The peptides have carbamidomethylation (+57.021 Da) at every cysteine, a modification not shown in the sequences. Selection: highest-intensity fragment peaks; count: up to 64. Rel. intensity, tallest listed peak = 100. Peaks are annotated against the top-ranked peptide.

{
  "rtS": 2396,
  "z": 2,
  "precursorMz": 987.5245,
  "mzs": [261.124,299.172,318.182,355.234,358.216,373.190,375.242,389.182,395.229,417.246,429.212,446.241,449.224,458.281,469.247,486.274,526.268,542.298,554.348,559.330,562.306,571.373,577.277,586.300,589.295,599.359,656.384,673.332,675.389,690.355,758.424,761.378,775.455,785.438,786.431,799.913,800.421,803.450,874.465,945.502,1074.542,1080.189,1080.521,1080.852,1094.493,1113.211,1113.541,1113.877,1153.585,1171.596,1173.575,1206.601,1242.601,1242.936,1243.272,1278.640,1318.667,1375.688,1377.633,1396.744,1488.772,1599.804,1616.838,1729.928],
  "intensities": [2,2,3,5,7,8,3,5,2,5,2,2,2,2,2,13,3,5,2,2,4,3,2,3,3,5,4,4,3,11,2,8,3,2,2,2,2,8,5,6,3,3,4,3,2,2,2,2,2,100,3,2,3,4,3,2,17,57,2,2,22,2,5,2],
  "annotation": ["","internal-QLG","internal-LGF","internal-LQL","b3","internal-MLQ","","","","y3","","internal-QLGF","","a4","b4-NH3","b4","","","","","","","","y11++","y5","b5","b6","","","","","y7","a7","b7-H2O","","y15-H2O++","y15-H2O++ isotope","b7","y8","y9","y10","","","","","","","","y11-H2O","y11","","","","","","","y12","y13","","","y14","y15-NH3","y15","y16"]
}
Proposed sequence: LMLQLGFPEALATGDLER (confidence 99%)
Modified residues: none
Precursor mass error: +2.7 ppm
Explained intensity: 76%
Cleavages seen: 12 of 17
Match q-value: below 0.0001
Protein match: FAD-binding FR-type domain-containing protein (MXAN_5336, Q1D1I7)
Residues: 144-161
Species: Myxococcus xanthus
Measured neutral mass: 1973.034 Da
Order taken from the database: L1-M2, A12-T13, G14-D15, L16-R18

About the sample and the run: The biological material was derived from Myxococcus xanthus DK 1622. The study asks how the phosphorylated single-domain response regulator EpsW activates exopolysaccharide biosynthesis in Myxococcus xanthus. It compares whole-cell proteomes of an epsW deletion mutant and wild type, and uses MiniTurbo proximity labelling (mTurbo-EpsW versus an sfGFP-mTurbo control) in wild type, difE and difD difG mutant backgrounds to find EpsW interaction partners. Experimental condition: strain: DK1622 background; material: cells. Protease: trypsin. Acquired on Orbitrap Exploris 480 with HCD.